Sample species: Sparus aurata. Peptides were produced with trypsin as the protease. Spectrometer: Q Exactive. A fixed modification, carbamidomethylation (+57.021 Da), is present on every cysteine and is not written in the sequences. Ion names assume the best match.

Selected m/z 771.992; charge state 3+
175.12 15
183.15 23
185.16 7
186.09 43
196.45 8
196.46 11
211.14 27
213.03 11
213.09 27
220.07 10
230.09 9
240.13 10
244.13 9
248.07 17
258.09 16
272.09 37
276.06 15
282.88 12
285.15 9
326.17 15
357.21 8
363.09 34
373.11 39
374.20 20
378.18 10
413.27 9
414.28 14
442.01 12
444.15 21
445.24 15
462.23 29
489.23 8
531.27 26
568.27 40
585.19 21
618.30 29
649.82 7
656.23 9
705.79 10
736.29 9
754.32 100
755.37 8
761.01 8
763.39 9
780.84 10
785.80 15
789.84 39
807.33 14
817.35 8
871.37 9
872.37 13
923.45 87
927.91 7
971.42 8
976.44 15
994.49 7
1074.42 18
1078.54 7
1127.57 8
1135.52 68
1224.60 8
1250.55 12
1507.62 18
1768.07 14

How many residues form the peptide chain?
20 residues long.

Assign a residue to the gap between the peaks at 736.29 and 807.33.
Spacing 71.04 -> alanine (A), residue mass 71.04.

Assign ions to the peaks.
175.12: y1 +R; 531.27: y4 +PVC; 618.30: y5 +S; 378.18: y6++ +H; 923.45: y8 +PA; 462.23: y8++; 1135.52: y10 +PD; 568.27: y10++; 1250.55: y11 +D; 705.79: y12++ +C; 1507.62: y13 +P; 754.32: y13++; 789.84: y14++ +A; 871.37: y15++ +Y; 927.91: y16++ +L; 976.44: y17++ +P; 248.07: b2 +SC; 363.09: b3 +D; 736.29: b6 +PLY; 807.33: b7 +A; 780.84: y14-H2O++; 220.07: a2; 183.15: int(PL-CO); 211.14: int(PL); 213.09: int(DP); 230.09: int(PC-CO); 258.09: int(PC); 276.06: int(CD); 326.17: int(DPL); 373.11: int(CDP); 374.20: int(PLY); 444.15: int(APCD); 445.24: int(PLYA); 489.23: int(DPLY); 585.19: int(PCDPD)

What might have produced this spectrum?
SCDPLYAPCDPDPAHSPVCR [99%]

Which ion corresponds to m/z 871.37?
It is y15++ at m/z 871.37: the last 15 residues (YAPCDPDPAHSPVCR), charge 2+.

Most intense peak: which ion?
The signal at m/z 754.32 is annotated y13++: the last 13 residues (PCDPDPAHSPVCR), charge 2+.

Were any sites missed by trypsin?
Missed cleavages: none.